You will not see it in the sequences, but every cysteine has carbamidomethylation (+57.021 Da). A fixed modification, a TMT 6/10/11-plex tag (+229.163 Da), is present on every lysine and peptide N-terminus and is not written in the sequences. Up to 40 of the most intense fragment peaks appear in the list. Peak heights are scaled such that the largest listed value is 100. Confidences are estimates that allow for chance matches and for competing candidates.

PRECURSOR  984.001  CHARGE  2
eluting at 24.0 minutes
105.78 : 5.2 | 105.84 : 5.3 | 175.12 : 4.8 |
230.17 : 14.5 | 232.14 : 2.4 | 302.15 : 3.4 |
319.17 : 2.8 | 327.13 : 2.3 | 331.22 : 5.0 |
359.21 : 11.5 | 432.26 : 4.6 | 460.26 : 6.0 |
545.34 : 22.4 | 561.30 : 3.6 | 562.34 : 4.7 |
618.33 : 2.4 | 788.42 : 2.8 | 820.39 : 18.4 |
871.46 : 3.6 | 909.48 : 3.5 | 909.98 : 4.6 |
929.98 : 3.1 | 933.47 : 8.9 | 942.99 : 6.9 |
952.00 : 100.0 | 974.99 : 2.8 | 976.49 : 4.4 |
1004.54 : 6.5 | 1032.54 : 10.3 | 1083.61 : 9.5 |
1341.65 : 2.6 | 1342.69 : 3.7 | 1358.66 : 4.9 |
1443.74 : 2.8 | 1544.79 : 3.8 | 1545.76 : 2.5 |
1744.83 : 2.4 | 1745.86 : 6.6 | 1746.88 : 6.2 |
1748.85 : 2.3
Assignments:
  175.12 y1 +R
  232.14 y2 +G
  319.17 y3 +S
  432.26 y4 +L
  545.34 y5 +L
  788.42 y7 +QD
  359.21 b1 +E
  460.26 b2 +T
  561.30 b3 +T
  618.33 b4 +G
  820.39 b6 +SD
  933.47 b7 +L
  1032.54 b8 +V
  302.15 y3-NH3
  871.46 y8-CH4SO
  1083.61 y10-CH4SO
  1342.69 y13-CH4SO
  1443.74 y14-CH4SO
  1544.79 y15-CH4SO
  1358.66 b11-CH4SO
  331.22 a1
  1004.54 a8
  952.00 precursor-CH4SO^2+
  974.99 precursor-H2O^2+
  230.17 tag ion
Peptide candidates:
* ETTGSDLVM(ox)QDLLSGR	near certain, 99%
Modified residues: oxidation on M9 | Theoretical neutral mass: 1965.9880 Da | Share of listed intensity explained: 81% | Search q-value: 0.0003 | Neutral mass: 1965.987 Da | Order taken from the database: S5-D6, Q10-D11

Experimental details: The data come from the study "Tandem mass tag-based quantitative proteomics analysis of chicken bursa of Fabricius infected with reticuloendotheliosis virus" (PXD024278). Sample organism: Gallus gallus. Recorded for this sample: strain: specific-pathogen-free chicken; material: bursa of Fabricius; fraction: 8. Protease used: trypsin. How were the spectra acquired? On Q Exactive Plus, using HCD.